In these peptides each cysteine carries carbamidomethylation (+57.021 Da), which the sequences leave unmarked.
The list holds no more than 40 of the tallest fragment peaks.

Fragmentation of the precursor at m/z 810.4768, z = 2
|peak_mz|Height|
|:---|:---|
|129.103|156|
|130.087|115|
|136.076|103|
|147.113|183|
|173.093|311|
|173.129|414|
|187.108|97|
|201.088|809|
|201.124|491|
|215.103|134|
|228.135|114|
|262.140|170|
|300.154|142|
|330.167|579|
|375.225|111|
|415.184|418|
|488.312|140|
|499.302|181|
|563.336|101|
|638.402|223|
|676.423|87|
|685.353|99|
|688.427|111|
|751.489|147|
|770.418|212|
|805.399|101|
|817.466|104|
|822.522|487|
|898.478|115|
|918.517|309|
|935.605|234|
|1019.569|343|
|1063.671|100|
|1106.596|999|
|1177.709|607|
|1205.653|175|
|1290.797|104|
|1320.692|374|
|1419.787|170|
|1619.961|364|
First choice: SLEINQIALHQLIK
Estimated confidence: high, 99%
Competing matches: none in contention
Molecular formula: C73H126N20O21; Share of listed intensity explained: 42%; Backbone bonds with an ion: 9 of 13; Residues the ladder does not order: S1-L2, H10-I13
Peak annotations: y10 = 1177.709 | b3 = 330.167 | b2 = 201.124 | y7 = 822.522 | a2 = 173.129 | p = 1619.961 | y8 = 935.605 | y5 = 638.402 | y1 = 147.113 | y1-H2O = 129.103 | y6 = 751.489 | y1-NH3 = 130.087 | y11 = 1290.797 | y9 = 1063.671 | b6 = 685.353

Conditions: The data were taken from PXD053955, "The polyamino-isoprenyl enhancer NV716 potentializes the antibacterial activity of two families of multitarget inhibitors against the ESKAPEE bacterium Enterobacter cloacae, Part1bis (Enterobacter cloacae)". organism=Enterobacter cloacae. Sample details: strain: ATCC 23355; material: cell lysate; extract: streptavidin enrichment of click-labelled proteins. The proteins were cleaved with trypsin. Data were collected on Q Exactive Plus. Fragment peaks have been charge-reduced to 1+ wherever their charge could be determined.